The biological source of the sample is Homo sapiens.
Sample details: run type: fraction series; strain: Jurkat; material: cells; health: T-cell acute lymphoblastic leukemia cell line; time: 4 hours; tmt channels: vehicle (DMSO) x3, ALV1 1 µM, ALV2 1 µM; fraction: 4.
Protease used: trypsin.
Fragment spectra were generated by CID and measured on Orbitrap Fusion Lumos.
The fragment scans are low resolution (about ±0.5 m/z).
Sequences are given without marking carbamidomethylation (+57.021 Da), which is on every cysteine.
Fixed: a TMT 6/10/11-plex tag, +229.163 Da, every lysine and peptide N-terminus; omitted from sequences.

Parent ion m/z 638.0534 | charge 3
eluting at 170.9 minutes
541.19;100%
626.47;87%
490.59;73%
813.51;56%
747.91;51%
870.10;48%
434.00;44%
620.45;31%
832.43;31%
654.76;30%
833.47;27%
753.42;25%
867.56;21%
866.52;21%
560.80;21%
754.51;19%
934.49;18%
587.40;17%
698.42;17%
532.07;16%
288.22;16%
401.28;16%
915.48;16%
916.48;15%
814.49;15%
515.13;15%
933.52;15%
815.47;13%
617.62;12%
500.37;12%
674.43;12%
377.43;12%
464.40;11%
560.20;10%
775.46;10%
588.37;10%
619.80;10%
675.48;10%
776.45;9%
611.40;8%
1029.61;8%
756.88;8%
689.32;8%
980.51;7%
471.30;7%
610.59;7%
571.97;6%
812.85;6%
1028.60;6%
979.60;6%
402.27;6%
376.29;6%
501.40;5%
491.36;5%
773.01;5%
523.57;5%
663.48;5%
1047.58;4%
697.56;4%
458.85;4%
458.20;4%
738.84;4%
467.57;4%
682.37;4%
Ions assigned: 541.19: b9++, 490.59: b8++, 434.00: b7++, 832.43: y8, 753.42: b6, 866.52: b7, 587.40: y5, 532.07: b9-H2O++, 288.22: y2, 401.28: y3, 915.48: y9-H2O, 933.52: y9, 500.37: y4, 674.43: y6, 775.46: y7, 619.80: b11++, 1029.61: y10-NH3, 471.30: b2, 1028.60: y10-H2O, 979.60: b8, 402.27: y3 13C, 501.40: y4 13C, 663.48: b12++, 682.37: b5
Best match: LQPGGALLTGTSSVLLR (prob. 0.99)
Modifications: only the fixed ones
Precursor mass error: +1.4 ppm
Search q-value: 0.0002
From protein: Peroxisomal ATPase PEX6 (PEX6, Q13608)
Measured neutral mass: 1911.138 Da